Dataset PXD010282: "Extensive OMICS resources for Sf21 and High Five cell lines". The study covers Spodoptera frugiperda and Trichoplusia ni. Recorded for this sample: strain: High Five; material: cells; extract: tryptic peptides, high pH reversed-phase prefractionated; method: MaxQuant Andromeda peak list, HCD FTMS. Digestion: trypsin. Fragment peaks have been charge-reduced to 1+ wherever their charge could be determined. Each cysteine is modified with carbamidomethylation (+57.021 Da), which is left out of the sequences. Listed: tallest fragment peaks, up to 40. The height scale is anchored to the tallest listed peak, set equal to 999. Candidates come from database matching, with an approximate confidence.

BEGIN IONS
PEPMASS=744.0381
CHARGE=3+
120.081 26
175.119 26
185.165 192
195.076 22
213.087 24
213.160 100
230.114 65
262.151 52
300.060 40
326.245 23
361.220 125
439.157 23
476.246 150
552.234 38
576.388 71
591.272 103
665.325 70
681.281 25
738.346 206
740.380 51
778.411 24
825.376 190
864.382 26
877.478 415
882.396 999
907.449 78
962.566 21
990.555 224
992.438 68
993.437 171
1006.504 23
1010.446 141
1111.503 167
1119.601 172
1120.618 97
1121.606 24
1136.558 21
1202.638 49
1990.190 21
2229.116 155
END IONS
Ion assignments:
120.081 immonium F
175.119 y1
185.165 a2
213.160 b2
230.114 y4-NH3(2+)
262.151 y2
326.245 b3
361.220 y3
439.157 int. HN[+0.9840]GE
476.246 y4
576.388 b5
591.272 y5
738.346 y6
825.376 y7
864.382 y8-H2O
877.478 b8
882.396 y8
962.566 a9
990.555 b9
992.438 y9-H2O
993.437 y9-NH3
1010.446 y9
1111.503 y10
1119.601 b10
1202.638 b11-H2O
Putative IDs:
* VIILHN[+0.9840]GEIETQGSFDDVSR | 95%
Formula: C96H152N26O35
Calculated mass: 2229.0913 Da
Precursor mass error: +0.5 ppm
Share of listed intensity explained: 84%
Organism: Trichoplusia ni